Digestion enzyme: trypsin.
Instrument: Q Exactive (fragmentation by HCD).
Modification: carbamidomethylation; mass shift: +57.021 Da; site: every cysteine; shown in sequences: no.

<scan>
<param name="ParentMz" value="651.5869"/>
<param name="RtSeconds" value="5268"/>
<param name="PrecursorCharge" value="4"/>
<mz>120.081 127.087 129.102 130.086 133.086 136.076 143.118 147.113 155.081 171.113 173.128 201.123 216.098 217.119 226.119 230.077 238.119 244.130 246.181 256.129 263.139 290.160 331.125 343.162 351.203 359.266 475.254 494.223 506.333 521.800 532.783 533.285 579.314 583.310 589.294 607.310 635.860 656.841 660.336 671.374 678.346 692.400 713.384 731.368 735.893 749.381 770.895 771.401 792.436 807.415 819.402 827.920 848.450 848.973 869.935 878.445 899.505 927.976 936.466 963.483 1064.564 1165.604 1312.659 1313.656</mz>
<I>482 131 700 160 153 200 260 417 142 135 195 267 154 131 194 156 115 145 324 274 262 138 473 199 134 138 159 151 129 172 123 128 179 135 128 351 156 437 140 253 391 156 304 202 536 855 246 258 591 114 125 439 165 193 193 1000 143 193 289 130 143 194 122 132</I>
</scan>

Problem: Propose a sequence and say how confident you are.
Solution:
1) DKYSIAAVTNDIFTKEDGEFLVK, probability 99%

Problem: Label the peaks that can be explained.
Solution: 120.081 imm. F, 129.102 y1-H2O+, 130.086 y1-NH3+, 136.076 imm. Y, 143.118 internal-AV-CO, 147.113 y1+, 171.113 internal-AV, 173.128 internal-SI-CO, 201.123 internal-SI, 216.098 internal-TN, 226.119 b2-H2O+, 230.077 internal-ND, 244.130 b2+, 246.181 y2+, 331.125 internal-TND, 343.162 internal-NDI, 359.266 y3+, 475.254 b9++, 494.223 b4+, 506.333 y4+, 532.783 y9++, 533.285 y9++ iso1, 579.314 a5+, 583.310 y10++, 589.294 b5-H2O+, 607.310 b5+, 656.841 y11++, 660.336 b6-H2O+, 678.346 b6+, 692.400 y6+, 713.384 y12++, 731.368 b7-H2O+, 749.381 b7+, 770.895 y13++, 771.401 y13++ iso1, 807.415 y7+, 819.402 y14-NH3++, 827.920 y14++, 848.450 b8+, 869.935 y15-NH3++, 878.445 y15++, 927.976 y16++, 936.466 y8+, 963.483 y17++, 1064.564 y9+, 1165.604 y10+, 1312.659 y11+, 1313.656 y11+ iso1

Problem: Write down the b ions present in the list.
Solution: b2, b4, b5, b6, b7, b8 and b9.

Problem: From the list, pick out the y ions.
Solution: y1, y2, y3, y4, y6, y7, y8, y9, y10, y11, y12, y13, y14, y15, y16 and y17.